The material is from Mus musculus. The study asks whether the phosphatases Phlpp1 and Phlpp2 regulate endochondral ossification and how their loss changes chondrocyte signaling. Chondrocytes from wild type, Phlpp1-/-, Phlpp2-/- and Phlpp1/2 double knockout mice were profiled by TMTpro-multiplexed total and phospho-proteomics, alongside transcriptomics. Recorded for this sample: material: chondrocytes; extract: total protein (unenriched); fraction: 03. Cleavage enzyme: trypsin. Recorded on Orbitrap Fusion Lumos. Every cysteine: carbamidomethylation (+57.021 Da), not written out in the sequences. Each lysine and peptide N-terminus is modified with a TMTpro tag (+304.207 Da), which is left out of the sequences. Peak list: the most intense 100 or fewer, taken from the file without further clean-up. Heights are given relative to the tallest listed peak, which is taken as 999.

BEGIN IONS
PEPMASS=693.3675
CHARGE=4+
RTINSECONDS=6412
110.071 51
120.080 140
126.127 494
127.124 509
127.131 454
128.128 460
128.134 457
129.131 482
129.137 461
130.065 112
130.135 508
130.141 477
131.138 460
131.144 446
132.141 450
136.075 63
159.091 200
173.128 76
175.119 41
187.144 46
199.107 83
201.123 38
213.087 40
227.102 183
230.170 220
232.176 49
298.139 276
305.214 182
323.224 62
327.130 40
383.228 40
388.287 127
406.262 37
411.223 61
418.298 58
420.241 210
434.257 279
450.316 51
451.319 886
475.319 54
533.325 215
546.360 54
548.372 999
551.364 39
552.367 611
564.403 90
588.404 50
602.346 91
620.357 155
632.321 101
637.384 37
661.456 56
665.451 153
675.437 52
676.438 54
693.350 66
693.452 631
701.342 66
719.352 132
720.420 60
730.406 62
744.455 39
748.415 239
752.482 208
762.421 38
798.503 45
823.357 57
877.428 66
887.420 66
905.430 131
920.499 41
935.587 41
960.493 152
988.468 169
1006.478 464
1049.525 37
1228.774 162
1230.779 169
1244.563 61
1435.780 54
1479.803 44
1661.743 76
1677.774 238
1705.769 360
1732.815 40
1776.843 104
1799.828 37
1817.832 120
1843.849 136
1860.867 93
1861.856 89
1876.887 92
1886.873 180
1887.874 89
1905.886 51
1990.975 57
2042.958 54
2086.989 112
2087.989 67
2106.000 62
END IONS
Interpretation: EVSQPDWTPPPEVTLSLTK + a calcium ion in place of two protons (+37.947 Da) (site open), 0.90
Source protein: Protein disulfide-isomerase A4 (Pdia4, P08003)
Protein positions: 159-177
Observed mass: 2769.441 Da
Assignments: y1 +K (451.319), y2 +T (552.367), y3 +L (665.451), y4 +S (752.482), y11(2+) (762.421), b1 +E (434.257), b2 +V (533.325), b3 +S (620.357), b4 +Q (748.415), b6 +PD (960.493), b12 (1705.769), b14 +VT (1905.886), b16 +LS (2106.000), b3-H2O (602.346), b4-H2O (730.406), a1 (406.262), a4 (720.420), a12 (1677.774), immonium W (159.091), whole tag (305.214), reporter (126.127), reporter (127.124), reporter (127.131), reporter (128.128), reporter (128.134), reporter (129.131), reporter (129.137), reporter (130.135), reporter (130.141), reporter (131.138), reporter (131.144), reporter (132.141)